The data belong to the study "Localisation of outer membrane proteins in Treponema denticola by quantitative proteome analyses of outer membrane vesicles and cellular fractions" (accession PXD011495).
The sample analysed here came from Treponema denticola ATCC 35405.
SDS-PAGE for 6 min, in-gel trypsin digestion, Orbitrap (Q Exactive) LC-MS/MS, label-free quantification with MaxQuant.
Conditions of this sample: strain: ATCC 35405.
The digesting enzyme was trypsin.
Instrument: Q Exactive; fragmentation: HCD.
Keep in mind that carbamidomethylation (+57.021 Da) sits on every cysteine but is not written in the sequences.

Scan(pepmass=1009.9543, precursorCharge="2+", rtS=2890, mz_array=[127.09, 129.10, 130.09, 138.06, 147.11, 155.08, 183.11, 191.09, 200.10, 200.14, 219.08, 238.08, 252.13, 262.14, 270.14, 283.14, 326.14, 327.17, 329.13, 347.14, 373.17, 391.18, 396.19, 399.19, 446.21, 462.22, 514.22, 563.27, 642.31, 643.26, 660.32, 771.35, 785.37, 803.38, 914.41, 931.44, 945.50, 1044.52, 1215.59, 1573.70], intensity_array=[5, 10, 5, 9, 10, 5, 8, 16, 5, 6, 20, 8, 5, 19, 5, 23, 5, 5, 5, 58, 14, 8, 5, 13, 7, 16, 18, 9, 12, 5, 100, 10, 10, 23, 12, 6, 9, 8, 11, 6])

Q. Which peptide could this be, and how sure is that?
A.
#1 M[+15.9949]AQVDDQGNLQE[+14.0157]PTAEDK, probability 0.90

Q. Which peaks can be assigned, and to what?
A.
129.10	y1-H2O
130.09	y1-NH3
147.11	y1
155.08	b2-CH4SO
191.09	a2
200.10	internal AQ
219.08	b2
252.13	internal PTA-H2O
262.14	y2
270.14	internal PTA
283.14	b3-CH4SO
329.13	b3-H2O
347.14	b3
373.17	y3-H2O
391.18	y3
399.19	internal PTAE
446.21	b4
462.22	y4
514.22	internal PTAED
563.27	y5
642.31	y6-H2O
660.32	y6
785.37	y7-H2O
803.38	y7
914.41	y8-NH3
931.44	y8
1044.52	y9
1215.59	y11
1573.70	y14

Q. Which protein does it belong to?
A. Flagellar filament outer layer protein (flaA, Q73M00), residues 145 to 162.